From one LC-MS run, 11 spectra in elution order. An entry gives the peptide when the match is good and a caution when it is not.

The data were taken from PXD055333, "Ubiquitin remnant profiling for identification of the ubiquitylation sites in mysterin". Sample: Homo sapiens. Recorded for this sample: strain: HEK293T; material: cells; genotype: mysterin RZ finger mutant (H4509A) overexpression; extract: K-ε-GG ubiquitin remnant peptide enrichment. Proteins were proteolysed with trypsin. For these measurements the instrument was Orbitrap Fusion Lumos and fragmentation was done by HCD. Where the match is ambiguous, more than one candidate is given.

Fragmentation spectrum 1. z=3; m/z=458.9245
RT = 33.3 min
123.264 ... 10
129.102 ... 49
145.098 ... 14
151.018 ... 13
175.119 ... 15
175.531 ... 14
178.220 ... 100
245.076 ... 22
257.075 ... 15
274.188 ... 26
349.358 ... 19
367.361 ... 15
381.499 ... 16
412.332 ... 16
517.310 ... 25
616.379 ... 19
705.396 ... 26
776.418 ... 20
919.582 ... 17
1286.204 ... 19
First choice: unknown

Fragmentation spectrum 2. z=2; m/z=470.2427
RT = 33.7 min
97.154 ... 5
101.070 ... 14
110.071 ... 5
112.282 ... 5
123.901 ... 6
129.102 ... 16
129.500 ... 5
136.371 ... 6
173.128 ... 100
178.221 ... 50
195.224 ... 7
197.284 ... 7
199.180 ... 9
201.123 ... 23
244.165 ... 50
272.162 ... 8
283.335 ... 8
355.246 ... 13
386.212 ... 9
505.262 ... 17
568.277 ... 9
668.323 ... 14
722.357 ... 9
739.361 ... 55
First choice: TVAYTEQK
Assignment confidence: 70%
Fragment annotation: 101.07 [Q immonium], 129.10 [y1-H2O+], 173.13 [a2+], 201.12 [b2+], 244.17 [a3+], 272.16 [b3+], 505.26 [y4+], 668.32 [y5+], 739.36 [y6+]

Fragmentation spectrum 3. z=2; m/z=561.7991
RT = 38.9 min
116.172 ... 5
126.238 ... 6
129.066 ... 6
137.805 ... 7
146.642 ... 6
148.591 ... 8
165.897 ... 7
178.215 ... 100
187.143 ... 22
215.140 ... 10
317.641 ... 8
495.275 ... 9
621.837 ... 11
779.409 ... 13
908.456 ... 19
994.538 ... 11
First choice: TLENTK[+114.0429]FR
Assignment confidence: 65%
Fragment annotation: 187.14 [a2+], 215.14 [b2+], 779.41 [y5+], 908.46 [y6+]

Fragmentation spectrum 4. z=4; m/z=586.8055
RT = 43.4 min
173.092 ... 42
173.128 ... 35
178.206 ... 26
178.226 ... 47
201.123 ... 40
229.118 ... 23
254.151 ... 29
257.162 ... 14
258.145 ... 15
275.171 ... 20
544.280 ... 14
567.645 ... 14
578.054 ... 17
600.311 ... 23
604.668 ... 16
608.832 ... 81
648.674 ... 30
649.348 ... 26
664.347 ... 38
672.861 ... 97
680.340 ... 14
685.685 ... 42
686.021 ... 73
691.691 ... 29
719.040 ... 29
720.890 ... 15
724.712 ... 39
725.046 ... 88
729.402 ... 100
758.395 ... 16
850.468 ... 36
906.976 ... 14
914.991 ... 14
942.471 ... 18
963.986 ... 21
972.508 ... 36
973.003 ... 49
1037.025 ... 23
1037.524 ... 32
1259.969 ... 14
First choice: unknown

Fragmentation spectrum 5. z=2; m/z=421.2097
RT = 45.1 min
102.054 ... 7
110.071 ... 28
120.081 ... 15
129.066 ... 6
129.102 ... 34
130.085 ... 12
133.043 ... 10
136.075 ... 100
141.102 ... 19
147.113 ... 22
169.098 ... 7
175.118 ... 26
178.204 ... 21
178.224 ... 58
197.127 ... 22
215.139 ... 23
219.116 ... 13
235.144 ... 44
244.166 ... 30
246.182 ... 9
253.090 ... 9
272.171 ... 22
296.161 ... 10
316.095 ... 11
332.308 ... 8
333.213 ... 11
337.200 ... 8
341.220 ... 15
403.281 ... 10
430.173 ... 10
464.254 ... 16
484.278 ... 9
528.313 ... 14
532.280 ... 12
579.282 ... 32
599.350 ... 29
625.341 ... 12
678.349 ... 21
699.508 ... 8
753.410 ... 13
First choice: YVDMSVK
Assignment confidence: 98%
Fragment annotation: 129.10 [y1-H2O+], 130.09 [y1-NH3+], 136.08 [Y immonium], 147.11 [y1+], 235.14 [a2+], 246.18 [y2+], 333.21 [y3+], 464.25 [y4+], 579.28 [y5+], 678.35 [y6+]

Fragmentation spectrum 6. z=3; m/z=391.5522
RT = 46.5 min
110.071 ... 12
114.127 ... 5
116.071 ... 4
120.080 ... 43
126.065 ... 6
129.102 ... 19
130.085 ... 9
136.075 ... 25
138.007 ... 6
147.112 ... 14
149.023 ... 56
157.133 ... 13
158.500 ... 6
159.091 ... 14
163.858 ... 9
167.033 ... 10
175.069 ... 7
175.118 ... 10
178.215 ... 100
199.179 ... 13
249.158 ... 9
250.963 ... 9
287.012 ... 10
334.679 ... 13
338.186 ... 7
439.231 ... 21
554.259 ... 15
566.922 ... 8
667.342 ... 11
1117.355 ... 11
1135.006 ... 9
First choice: not identified

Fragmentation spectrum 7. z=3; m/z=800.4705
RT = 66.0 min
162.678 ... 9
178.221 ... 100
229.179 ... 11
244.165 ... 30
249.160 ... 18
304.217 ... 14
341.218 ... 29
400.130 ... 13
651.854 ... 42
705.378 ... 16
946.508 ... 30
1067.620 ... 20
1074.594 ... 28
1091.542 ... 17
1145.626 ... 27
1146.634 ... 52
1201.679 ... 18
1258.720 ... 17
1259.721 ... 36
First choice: unassigned

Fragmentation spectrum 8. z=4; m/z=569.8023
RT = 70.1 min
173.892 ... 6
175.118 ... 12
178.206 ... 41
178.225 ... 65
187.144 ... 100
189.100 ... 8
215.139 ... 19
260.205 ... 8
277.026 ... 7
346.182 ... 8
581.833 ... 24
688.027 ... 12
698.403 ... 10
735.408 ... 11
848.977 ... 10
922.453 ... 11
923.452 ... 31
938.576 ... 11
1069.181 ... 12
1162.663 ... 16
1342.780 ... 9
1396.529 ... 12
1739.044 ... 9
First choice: no peptide assigned

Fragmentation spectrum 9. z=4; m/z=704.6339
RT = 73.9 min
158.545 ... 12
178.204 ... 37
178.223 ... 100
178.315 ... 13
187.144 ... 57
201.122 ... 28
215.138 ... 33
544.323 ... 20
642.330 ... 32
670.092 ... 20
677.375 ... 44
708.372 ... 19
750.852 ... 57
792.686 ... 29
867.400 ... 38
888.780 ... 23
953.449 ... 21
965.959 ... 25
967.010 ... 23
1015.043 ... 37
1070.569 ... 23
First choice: no reliable match

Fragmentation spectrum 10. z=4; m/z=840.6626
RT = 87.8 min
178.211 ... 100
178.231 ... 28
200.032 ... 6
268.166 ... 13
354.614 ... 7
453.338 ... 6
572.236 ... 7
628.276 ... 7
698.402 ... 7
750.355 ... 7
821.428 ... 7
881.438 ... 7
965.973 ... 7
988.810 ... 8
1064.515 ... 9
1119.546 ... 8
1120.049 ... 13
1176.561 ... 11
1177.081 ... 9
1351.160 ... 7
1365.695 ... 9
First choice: unknown

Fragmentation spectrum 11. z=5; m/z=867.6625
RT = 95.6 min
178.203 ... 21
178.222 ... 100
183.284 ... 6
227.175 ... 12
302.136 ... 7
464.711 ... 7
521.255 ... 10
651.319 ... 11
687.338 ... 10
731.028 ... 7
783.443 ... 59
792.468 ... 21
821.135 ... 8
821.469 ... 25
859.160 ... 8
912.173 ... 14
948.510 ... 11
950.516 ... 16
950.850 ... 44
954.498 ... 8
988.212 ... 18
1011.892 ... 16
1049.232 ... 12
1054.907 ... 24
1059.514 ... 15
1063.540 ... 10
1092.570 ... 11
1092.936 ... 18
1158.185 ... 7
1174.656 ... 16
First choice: not identified